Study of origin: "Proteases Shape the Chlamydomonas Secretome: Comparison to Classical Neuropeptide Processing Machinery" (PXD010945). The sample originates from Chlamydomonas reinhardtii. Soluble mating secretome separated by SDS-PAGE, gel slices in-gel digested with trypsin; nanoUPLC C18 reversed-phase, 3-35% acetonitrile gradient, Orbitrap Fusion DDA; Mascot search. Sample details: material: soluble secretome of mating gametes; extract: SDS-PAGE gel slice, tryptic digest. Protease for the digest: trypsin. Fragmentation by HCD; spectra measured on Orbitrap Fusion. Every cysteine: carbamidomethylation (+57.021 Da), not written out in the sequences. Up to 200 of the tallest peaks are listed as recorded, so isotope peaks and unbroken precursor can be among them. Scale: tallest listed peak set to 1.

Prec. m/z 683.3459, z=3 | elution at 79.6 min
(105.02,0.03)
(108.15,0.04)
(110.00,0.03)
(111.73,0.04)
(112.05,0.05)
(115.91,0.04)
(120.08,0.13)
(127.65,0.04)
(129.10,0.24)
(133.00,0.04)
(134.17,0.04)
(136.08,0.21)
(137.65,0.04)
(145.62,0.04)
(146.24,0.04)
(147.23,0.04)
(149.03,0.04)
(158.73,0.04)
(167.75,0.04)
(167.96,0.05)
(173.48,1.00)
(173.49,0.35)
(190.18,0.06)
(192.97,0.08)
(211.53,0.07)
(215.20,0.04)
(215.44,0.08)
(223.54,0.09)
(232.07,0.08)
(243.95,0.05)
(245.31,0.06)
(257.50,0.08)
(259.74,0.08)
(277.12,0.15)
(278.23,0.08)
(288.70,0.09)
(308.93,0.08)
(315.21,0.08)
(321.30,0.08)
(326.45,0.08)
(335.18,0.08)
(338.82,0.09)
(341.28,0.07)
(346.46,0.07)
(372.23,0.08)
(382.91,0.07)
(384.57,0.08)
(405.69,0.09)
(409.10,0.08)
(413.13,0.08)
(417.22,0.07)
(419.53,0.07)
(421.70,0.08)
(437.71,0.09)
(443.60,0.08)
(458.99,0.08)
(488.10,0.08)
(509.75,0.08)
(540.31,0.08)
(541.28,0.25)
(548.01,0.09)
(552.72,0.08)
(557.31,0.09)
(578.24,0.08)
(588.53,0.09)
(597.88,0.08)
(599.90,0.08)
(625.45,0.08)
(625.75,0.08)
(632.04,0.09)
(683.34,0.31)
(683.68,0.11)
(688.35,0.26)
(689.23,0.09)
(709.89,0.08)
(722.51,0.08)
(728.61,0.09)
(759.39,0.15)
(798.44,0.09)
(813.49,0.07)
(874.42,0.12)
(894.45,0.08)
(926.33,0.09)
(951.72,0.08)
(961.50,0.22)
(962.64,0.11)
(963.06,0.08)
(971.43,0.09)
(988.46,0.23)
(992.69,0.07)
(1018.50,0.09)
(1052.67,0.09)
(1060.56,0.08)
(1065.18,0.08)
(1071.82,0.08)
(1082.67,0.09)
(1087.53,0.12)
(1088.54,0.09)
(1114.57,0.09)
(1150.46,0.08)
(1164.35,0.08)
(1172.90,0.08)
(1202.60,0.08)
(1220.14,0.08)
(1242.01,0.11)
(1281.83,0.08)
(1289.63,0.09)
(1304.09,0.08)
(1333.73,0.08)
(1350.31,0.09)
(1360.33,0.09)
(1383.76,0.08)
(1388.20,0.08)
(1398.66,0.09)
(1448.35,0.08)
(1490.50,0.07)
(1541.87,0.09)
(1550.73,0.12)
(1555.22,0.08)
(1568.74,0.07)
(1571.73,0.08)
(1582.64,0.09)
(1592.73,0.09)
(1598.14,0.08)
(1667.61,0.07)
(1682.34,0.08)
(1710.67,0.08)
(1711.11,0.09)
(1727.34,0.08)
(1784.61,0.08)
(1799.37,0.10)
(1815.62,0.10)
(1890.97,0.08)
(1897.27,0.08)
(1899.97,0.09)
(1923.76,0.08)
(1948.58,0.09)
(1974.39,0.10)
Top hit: KLAAN(+0.98)ADLYVNDAFGTAHR
Assignment confidence: 80%
Next best: something unlisted [20%]
Explained peaks:
mz,ion
120.08,immonium F
136.08,immonium Y
437.71,y8++
541.28,y5+
683.34,parent+++
683.68,parent+++ isotope
688.35,y6+
759.39,y7+
798.44,b8+
874.42,y8+
961.50,b9+
971.43,y9-NH3+
988.46,y9+
1060.56,b10+
1087.53,y10+
1289.63,b12+